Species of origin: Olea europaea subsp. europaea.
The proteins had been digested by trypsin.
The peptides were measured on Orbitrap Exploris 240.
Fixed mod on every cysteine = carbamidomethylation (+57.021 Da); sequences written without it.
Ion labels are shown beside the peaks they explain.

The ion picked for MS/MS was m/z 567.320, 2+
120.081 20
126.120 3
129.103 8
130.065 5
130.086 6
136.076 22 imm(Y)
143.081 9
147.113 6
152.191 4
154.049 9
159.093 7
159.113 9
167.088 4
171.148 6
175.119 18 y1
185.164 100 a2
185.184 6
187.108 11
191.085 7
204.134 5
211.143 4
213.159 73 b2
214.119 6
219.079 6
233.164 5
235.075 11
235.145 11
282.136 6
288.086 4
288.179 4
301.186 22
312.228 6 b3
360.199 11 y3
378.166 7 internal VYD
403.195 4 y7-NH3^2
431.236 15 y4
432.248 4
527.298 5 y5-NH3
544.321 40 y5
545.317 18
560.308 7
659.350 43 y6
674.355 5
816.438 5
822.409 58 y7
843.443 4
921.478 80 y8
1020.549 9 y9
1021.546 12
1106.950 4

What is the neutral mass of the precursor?
That works out to 1132.625 Da: (m/z − 1.00728) × 2.

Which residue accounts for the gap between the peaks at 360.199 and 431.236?
Gap 71.037: alanine (A), residue mass 71.037.

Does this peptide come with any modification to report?
None.

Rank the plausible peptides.
IVVYDLAGQR (prob. 99%)